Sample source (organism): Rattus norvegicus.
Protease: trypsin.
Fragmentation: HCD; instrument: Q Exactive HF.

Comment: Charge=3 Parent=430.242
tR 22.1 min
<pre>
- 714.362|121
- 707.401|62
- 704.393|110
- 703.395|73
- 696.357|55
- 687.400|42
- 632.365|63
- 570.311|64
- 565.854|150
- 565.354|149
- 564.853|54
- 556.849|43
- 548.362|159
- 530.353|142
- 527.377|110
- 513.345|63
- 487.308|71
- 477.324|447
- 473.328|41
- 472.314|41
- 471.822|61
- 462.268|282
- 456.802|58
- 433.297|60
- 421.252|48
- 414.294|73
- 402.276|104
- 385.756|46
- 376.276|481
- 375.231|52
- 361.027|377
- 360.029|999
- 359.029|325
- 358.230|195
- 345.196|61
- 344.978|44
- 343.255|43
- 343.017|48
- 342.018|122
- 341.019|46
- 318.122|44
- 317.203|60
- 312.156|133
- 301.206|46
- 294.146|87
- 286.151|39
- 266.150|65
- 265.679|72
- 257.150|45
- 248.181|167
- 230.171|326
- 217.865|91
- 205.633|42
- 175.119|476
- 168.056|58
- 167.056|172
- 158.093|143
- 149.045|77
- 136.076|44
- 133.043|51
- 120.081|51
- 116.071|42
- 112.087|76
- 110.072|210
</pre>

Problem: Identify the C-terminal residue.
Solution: Arginine (R).

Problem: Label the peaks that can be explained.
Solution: 175.119: y1 +R, 375.231: y3 +SI, 462.268: y4 +S, 632.365: y6 +GI, 358.230: b1 +[+229.1629]-Q, 570.311: b3 +PD, 714.362: b5 +SG, 158.093: y1-NH3, 696.357: b5-H2O, 112.087: immonium R-NH3, 230.171: cleaved tag

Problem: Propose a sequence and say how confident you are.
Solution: [+229.1629]-QPDSGISSIR
P(correct): 99%
Runners-up: -

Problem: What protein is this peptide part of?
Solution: Dolichyl-diphosphooligosaccharide--protein glycosyltransferase subunit 1 (Rpn1, P07153), residues 267 to 276.

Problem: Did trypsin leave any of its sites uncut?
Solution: Zero.

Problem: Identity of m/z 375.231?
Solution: What appears at m/z 375.231 is y3, namely the last 3 residues (SIR), charge 1+.

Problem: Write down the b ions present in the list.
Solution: b1, b3 and b5.